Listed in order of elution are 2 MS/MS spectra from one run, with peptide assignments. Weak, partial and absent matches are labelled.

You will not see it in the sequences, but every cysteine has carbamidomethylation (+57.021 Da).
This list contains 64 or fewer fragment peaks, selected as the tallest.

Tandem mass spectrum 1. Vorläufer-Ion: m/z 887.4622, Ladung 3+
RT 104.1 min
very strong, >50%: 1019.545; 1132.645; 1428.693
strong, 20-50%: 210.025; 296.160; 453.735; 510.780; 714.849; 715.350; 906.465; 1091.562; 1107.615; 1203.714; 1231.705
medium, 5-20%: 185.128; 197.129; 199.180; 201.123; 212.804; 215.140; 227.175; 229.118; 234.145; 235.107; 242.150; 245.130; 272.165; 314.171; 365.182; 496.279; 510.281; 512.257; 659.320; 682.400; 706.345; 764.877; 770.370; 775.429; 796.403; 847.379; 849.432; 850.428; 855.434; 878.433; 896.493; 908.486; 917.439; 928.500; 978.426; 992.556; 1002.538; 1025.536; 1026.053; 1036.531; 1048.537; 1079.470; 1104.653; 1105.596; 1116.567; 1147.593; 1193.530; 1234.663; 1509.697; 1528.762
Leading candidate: FNRPFLMIIVPTDTQNIFFMSK with an M+1 precursor
Reliability: probable
Molecular formula: C125H191N29O31S2; Source protein: Alpha-1-antichymotrypsin (SERPINA3, P01011); Position in protein: 395-416; Precursor neutral mass: 2659.365 Da (M+1 peak); Residues whose order the peaks leave open: F1-L6, P11-I17, S21-K22
Ions assigned:
  197.13 internal VP
  199.18 internal II-CO
  227.18 internal II
  234.15 y2
  245.13 internal PF
  365.18 y3
  453.74 b7^2
  510.28 b8^2
  510.78 b8^2 isotope
  512.26 y4
  659.32 y5
  706.35 y12-NH3^2
  714.85 y12^2
  715.35 y12^2 isotope
  775.43 b6
  906.47 b7
  1002.54 b8-NH3
  1019.55 b8
  1132.65 b9
  1203.71 a10
  1231.71 b10
  1428.69 y12

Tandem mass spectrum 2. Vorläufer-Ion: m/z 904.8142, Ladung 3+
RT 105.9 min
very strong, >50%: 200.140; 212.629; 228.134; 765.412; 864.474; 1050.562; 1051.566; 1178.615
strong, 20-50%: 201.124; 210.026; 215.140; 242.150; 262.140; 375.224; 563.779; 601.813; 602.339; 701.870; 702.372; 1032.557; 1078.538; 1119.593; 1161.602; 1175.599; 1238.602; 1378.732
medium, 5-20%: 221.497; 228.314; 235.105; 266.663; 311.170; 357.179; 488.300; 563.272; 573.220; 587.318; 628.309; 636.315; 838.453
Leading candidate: NITLPHLESQSLSIQWVYNILDK with an M+1 precursor
Reliability: uncertain
Also possible: NITLPHLESQ(+0.98)SLSIQWVYNILDK (outside chance)
The 1 Da shift has two readings: isotope or deamidation.
Source protein: m7GpppX diphosphatase (DCPS, Q96C86); Position in protein: 160-182; Precursor neutral mass: 2711.421 Da (M+1 peak)
Ions assigned under the best match:
  200.14 a2
  201.12 internal SL
  215.14 internal IT
  228.13 b2
  242.15 internal IQ
  262.14 y2
  311.17 b3-H2O
  375.22 y3
  488.30 y4
  601.81 b11-H2O^2
  602.34 y5
  701.87 b13-H2O^2
  702.37 b13-NH3^2
  765.41 y6
  864.47 y7
  1032.56 y8-H2O
  1050.56 y8
  1051.57 y8 isotope
  1078.54 y18-NH3^2
  1161.60 y9-NH3
  1178.62 y9
  1378.73 y11

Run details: Organism of origin: Homo sapiens. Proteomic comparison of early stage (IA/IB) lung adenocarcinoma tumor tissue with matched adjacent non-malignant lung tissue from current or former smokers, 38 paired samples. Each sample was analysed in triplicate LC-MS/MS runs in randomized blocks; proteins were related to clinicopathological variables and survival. Experimental condition: material: lung tissue; clinical group: lung adenocarcinoma tumor; method: nanoLC-MS/MS, Q Exactive Plus, data-dependent, label-free. Proteolysis was carried out with trypsin. Ion dissociation was performed by HCD.